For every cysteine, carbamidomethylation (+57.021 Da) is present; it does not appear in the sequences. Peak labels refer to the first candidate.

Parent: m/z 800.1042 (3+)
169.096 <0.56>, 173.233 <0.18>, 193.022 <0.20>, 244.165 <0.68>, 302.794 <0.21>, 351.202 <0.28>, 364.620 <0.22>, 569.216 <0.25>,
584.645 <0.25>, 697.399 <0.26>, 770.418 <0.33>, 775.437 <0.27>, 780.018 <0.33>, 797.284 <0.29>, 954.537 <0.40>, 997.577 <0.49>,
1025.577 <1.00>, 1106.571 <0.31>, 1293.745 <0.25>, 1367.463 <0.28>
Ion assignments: -
Interpretation: none found

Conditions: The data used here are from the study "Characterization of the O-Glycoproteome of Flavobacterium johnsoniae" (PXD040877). Organism: Flavobacterium johnsoniae UW101. Conditions of this sample: strain: UW101; extract: SDS-PAGE gel bands, trypsin digest. The peptides result from digestion with trypsin. Measurements were performed with Orbitrap Fusion Lumos as the instrument.